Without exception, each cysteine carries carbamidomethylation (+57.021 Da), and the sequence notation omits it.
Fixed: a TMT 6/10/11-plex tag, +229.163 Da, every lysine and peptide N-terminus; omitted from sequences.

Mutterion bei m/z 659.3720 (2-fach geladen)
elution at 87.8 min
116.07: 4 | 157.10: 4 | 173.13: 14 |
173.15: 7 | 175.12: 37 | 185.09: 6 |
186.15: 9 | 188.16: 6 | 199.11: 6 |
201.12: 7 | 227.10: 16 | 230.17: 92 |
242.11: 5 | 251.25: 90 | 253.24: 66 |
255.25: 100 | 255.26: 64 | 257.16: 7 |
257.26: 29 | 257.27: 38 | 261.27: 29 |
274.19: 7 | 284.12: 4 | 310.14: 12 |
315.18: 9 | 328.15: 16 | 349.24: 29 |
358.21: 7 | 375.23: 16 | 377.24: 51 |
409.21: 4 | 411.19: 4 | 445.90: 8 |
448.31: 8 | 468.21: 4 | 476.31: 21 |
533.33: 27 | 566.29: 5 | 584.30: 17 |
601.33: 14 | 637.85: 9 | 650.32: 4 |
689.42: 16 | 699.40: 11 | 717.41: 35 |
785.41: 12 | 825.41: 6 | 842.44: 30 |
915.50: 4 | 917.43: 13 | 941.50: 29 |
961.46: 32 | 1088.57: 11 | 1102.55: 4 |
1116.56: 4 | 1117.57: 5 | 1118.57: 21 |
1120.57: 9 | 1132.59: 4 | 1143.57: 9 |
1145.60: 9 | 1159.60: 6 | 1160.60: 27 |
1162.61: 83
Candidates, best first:
- FVGPSPETVR 0.99
Molecular formula: C57[13C]4H97N14[15N]O17; Monoisotopic mass: 1316.7291 Da; Share of listed intensity explained: 39%; Cleavages seen: 7 of 9; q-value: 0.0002; Stretches of unproven order: P4-S5, P6-E7
Fragment assignments: 175.12: y1+, 230.17: tag ion, 242.11: int GPS, 257.16: y2-NH3+, 274.19: y2+, 310.14: int PET-H2O, 328.15: int PET, 349.24: a1+, 358.21: y3-NH3+, 375.23: y3+, 377.24: b1+, 411.19: int PSPE, 448.31: a2+, 476.31: b2+, 533.33: b3+, 584.30: y5-NH3+, 601.33: y5+, 689.42: a5+, 699.40: b5-H2O+, 717.41: b5+, 785.41: y7+, 825.41: y8-NH3+, 842.44: y8+, 941.50: y9+

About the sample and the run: Sample organism: Cyprinodon variegatus. The study asks how the synthetic estrogen ethinyl estradiol changes the liver proteome of adult male sheepshead minnow. Fish were exposed to 100 ng/L ethinyl estradiol or a DMSO solvent control for 7 days. Five pools per treatment, each of three fish, were labelled in one TMT10-plex set and split into 8 fractions. Conditions of this sample: run type: fraction series; material: liver; sex: male; TMT mix: 5 ethinyl estradiol 100 ng/L pools and 5 solvent control (DMSO) pools; time: 7 days exposure. Digestion of the proteins employed trypsin. The peptides were measured on LTQ Orbitrap Elite.